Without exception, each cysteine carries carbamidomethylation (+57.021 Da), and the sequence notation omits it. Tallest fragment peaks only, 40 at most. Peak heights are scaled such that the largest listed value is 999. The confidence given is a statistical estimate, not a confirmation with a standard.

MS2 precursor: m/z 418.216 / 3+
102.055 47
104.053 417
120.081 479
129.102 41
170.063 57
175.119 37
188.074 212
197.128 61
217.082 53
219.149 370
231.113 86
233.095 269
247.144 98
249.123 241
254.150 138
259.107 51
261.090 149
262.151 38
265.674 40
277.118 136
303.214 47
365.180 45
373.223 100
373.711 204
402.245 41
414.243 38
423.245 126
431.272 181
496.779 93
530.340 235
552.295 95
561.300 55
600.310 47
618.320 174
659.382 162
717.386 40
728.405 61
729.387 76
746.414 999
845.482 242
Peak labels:
303.214	y2+ +RK
431.272	y3+ +Q
530.340	y4+ +V
265.674	y4++
659.382	y5+ +E
746.414	y6+ +S
373.711	y6++
845.482	y7+ +V
423.245	y7++
496.779	y8++ +F
561.300	y9++ +E
261.090	b2+ +ME
129.102	y1-H2O+
414.243	y3-NH3+
728.405	y6-H2O+
729.387	y6-NH3+
552.295	y9-H2O++
233.095	a2+
217.082	internal SE
219.149	internal FV-CO
247.144	internal FV
249.123	internal EF-CO
259.107	internal EF-H2O
277.118	internal EF
102.055	immonium E
104.053	immonium M
120.081	immonium F
First choice: MEFVSEVQRK (0.99)
Chemical formula: C54H89N15O17S; Theoretical neutral mass: 1251.6282 Da; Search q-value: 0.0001; From protein: Small ribosomal subunit protein mS26 (MRPS26, Q9BYN8); Protein's organism: Homo sapiens; Measured neutral mass: 1251.626 Da

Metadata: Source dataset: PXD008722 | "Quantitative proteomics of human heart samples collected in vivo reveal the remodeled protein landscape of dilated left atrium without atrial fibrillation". The sample was taken from Homo sapiens. Recorded for this sample: material: right atrium biopsy; clinical group: mitral valve regurgitation; fraction: 7. Proteins were cut into peptides with trypsin. Fragmentation: HCD; instrument: Q Exactive.